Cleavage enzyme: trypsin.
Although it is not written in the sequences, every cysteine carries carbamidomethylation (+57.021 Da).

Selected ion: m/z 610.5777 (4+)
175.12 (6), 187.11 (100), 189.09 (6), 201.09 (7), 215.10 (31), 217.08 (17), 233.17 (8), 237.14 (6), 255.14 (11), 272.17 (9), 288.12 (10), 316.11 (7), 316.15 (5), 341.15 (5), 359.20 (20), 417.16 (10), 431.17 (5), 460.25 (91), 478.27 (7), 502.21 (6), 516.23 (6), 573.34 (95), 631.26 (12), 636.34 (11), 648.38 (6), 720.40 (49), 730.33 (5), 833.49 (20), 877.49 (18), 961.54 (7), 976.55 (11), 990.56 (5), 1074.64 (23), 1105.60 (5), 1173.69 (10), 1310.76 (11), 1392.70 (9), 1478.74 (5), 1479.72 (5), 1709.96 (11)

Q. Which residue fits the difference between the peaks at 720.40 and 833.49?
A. The distance between the peaks is 113.09, which fits the residue mass of leucine or isoleucine (L/I), 113.08.

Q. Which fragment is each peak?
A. y1 at 175.12; y2 at 272.17; y3 at 359.20; y4 at 460.25; y5 at 573.34; y6 at 720.40; y7 at 833.49; y8 at 961.54; y9 at 1074.64; y10 at 1173.69; y11 at 1310.76; y15 at 1709.96; b2 at 215.10; b3 at 316.15; b4 at 431.17; b5 at 502.21; b6 at 631.26; b7 at 730.33; b14 at 1478.74; y2-NH3 at 255.14; a2 at 187.11; TS internal at 189.09; AE internal at 201.09; TD internal at 217.08; VH internal at 237.14; TDA internal at 288.12; DAE internal at 316.11; TDAE internal at 417.16; HVLQ internal at 478.27

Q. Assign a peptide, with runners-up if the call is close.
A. DVTDAEVTQAVHVLQLFLTSPR
Certainty: confident

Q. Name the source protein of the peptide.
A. Coatomer subunit gamma (SMACR_05435, A0A8S8ZPL8), residues 296 to 317.

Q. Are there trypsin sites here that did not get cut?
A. No site was missed.

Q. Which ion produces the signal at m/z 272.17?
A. The identity of the m/z 272.17 peak is y2: the last 2 residues (PR), charge 1+.